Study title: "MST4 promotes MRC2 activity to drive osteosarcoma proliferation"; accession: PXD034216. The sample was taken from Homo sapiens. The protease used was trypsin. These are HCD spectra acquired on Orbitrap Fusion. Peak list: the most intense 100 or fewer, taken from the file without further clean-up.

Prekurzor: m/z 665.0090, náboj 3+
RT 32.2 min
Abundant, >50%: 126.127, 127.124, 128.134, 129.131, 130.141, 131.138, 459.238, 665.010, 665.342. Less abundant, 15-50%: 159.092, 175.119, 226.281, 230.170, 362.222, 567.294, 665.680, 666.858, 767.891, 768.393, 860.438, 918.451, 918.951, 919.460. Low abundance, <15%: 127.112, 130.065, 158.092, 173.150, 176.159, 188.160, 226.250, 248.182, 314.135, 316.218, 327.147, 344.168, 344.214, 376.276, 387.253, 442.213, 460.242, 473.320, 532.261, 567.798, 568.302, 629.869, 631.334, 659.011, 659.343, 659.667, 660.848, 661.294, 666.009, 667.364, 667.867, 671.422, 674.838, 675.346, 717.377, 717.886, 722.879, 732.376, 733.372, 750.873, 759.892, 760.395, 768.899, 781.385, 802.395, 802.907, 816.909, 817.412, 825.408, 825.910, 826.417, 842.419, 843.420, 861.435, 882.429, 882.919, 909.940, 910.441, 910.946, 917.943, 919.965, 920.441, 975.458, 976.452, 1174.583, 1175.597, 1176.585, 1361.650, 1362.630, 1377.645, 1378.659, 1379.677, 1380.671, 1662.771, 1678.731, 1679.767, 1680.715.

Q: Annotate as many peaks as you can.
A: 126.13: tag reporter, 127.12: tag reporter, 128.13: tag reporter, 129.13: tag reporter, 130.14: tag reporter, 131.14: tag reporter, 158.09: y1-NH3, 159.09: imm(W), 175.12: y1, 230.17: tag ion, 316.22: a1, 344.17: y2-NH3, 344.21: b1, 442.21: b2-NH3, 459.24: b2, 460.24: b2 iso1, 532.26: y4, 567.29: b6++, 567.80: b6++ iso1, 568.30: b6++ iso2, 631.33: b7++, 659.01: precursor-H2O+++, 659.34: precursor-NH3+++, 661.29: b4, 665.01: precursor+++, 665.34: precursor+++ iso1, 665.68: precursor+++ iso2, 666.01: precursor+++ iso3, 666.86: y9++, 667.36: y9++ iso1, 667.87: y9++ iso2, 674.84: b8++, 675.35: int(N[+0.9840]SDK[+229.1629]), 722.88: b9-NH3++, 732.38: y6, 733.37: y6 iso1, 750.87: b10-H2O++, 759.89: b10++, 760.40: b10++ iso1, 767.89: y11++, 768.39: y11++ iso1, 768.90: y11++ iso2, 816.91: b11++, 817.41: b11++ iso1, 825.41: y12++, 825.91: y12++ iso1, 826.42: y12++ iso2, 842.42: y7-H2O, 843.42: y7-NH3, 860.44: y7, 861.44: y7 iso1, 909.94: b12++, 910.44: b12++ iso1, 910.95: b12++ iso2, 975.46: y8

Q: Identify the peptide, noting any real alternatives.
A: [+229.1629]-NN[+0.9840]SDK[+229.1629]DQSLGNWR (prob. 99%)

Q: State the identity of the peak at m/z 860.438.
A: m/z: 860.438 | Ion: y7 | Description: the last 7 residues (QSLGNWR), charge 1+